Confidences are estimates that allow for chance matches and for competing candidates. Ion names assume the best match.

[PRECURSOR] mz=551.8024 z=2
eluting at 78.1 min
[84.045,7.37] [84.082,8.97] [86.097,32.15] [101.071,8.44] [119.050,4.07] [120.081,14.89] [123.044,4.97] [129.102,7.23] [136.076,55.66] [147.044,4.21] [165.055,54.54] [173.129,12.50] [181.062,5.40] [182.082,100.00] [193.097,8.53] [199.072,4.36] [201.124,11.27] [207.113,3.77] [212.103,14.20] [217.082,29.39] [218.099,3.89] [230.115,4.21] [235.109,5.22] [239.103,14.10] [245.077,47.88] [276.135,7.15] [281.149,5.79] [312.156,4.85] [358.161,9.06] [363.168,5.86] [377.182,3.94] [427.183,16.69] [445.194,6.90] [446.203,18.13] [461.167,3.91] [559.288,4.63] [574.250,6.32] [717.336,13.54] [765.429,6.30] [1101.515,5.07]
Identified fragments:
- 182.082: y1
- 239.103: y2
- 765.429: b6
- 377.182: internal-YNV
- 84.082: imm(K-17)
- 86.097: imm(L/I)
- 120.081: imm(F)
- 136.076: imm(Y)
Putative peptide: KYNVLFVGY, probability 0.90
PTMs: none | Elemental formula: C55H79N11O13 | Explained intensity: 40% | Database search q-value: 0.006 | Observed mass: 1101.590 Da | Residues whose order the peaks leave open: K1-F6

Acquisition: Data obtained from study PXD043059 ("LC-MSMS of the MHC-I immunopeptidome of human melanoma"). The biological source of the sample is Homo sapiens. Experimental condition: extract: MHC class I immunoprecipitated peptides. Sample preparation did not include digestion with a protease. Measurements were performed with orbitrap as the instrument.